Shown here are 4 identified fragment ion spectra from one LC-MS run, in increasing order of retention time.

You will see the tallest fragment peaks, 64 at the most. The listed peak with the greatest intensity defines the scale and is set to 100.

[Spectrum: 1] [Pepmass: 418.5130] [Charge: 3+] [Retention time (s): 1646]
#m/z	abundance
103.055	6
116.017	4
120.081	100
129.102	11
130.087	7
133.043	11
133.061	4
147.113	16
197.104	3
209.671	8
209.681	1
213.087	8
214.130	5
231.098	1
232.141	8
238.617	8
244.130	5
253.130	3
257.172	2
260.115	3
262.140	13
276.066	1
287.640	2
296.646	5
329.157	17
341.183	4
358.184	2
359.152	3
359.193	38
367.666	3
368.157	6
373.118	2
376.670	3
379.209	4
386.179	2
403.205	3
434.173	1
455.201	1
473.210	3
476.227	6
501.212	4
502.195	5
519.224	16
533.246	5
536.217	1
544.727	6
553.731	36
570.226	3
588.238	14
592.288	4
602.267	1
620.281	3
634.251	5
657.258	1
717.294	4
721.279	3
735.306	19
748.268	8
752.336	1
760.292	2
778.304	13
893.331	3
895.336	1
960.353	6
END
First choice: FGRN[Deamidated]GSDC[Carbamidomethyl]PDK, 0.99
Identified fragments: imm. F (120.081) | y3 (359.193) | y10++ (553.731) | b7 (735.306) | int. GRN[Deamidated] (329.157) | y4 (519.224) | y1 (147.113) | y2 (262.140) | y7 (778.304) | imm. C(cam) (133.043) | y1-H2O (129.102) | int. PD (213.087) | b4++ (238.617) | y1-NH3 (130.087) | y10-H2O++ (544.727) | b4 (476.227) | b7++ (368.157) | y5 (634.251) | y4-NH3 (502.195) | y2-H2O (244.130) | int. GR (214.130) | b5 (533.246) | y3-H2O (341.183) | y4-H2O (501.212) | b7-H2O (717.294) | a6 (592.288) | y6 (721.279) | b6 (620.281) | y8 (893.331) | y4++ (260.115) | b7-H2O++ (359.152) | int. GRN[Deamidated]G (386.179) | int. DC[Carbamidomethyl]P (373.118) | y7-H2O (760.292) | b6-H2O (602.267) | int. DC[Carbamidomethyl] (276.066) | b8 (895.336)

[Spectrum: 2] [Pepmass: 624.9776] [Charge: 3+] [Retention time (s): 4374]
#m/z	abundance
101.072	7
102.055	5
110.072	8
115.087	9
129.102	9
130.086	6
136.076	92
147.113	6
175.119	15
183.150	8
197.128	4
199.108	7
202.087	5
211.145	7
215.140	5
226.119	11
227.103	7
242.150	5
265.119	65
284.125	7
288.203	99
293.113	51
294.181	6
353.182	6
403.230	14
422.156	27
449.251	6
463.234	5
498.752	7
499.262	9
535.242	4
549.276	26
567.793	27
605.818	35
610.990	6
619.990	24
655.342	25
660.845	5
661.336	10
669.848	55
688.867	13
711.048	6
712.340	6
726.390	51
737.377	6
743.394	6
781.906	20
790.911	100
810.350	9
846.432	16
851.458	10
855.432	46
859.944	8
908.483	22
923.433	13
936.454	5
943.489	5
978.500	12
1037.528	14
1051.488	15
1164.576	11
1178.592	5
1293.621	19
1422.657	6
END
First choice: YEELQITAGRHGDDLR, 0.99
Identified fragments: y14++ (790.911) | y2 (288.203) | imm. Y (136.076) | a2 (265.119) | y12++ (669.848) | y13++ (726.390) | b2 (293.113) | y15++ (855.432) | y11++ (605.818) | b3 (422.156) | y10++ (549.276) | y14-H2O++ (781.906) | y15-H2O++ (846.432) | y1 (175.119) | y3 (403.230) | y12-NH3++ (661.336) | imm. H (110.072) | imm. Q (101.072) | y9++ (498.752) | y6 (712.340) | int. LQ (242.150) | imm. E (102.055) | y12-H2O++ (660.845) | y8++ (463.234) | int. IT (215.140) | int. IT-H2O (197.128) | b4 (535.242)

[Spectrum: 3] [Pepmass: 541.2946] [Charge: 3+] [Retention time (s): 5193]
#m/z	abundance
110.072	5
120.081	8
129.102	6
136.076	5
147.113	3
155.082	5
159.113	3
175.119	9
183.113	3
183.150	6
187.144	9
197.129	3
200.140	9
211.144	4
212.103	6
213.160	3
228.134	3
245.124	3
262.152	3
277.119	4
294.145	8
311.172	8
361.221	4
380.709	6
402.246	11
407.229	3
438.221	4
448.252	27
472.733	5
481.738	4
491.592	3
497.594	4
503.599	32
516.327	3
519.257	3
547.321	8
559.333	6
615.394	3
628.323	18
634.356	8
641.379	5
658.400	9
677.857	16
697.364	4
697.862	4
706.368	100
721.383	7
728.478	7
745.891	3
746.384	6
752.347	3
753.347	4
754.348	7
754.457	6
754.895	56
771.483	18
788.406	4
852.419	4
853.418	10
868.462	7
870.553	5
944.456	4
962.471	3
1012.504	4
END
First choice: LPGVSRSGFSSVSVSR, 0.99
Identified fragments: y14++ (706.368) | y15++ (754.895) | y15+++ (503.599) | y4 (448.252) | y12++ (628.323) | y13++ (677.857) | y1 (175.119) | y5 (547.321) | y6 (634.356) | imm. F (120.081) | y7 (721.383) | y8 (868.462) | y15-NH3++ (746.384) | a2 (183.150) | int. PG (155.082) | y14-NH3++ (697.862) | y14-H2O++ (697.364) | y3 (361.221) | y10 (1012.504) | b2 (211.144) | y2 (262.152) | y2-NH3 (245.124) | y15-H2O++ (745.891)

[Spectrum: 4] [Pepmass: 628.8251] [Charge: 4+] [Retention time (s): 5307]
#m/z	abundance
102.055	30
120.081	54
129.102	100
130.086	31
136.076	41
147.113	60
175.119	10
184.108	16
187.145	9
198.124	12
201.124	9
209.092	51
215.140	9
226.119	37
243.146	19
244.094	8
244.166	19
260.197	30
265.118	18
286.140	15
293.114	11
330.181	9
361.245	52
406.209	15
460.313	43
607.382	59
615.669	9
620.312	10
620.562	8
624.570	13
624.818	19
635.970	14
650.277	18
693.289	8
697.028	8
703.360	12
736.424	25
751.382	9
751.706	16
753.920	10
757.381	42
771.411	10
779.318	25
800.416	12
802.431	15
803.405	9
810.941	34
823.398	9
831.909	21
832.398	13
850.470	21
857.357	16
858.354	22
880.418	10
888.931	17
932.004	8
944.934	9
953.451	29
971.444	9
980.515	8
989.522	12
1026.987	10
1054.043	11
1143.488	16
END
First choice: NKYEDEINKRTAAENEFVTLK, 0.99
Identified fragments: y1-H2O (129.102) | y1 (147.113) | y5 (607.382) | imm. F (120.081) | y3 (361.245) | y4 (460.313) | y19+++ (757.381) | imm. Y (136.076) | b2-NH3 (226.119) | y14++ (810.941) | y1-NH3 (130.086) | y2 (260.197) | imm. E (102.055) | b16++ (953.451) | y6 (736.424) | b6 (779.318) | b14++ (831.909) | y7 (850.470) | b2 (243.146) | p-NH3++++ isotope (624.818) | int. YE-CO (265.118) | b5 (650.277) | b15++ (888.931) | y14-NH3++ (802.431) | b3 (406.209) | b16+++ (635.970) | p-NH3++++ (624.570) | y17++ (989.522) | int. YE (293.114) | y18++ (1054.043) | y13++ (753.920) | b15-NH3++ (880.418) | b17++ (1026.987) | int. VT (201.124) | b16-NH3++ (944.934) | int. TL (215.140) | b14-NH3++ (823.398) | int. TL-CO (187.145) | int. EN (244.094) | y16++ (932.004) | y17-H2O++ (980.515)

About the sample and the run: Derived from Homo sapiens. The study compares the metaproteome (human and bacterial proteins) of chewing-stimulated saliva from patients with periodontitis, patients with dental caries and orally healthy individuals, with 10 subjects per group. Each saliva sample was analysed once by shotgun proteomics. Peptides were generated by digestion with trypsin. Fragmentation mode: HCD.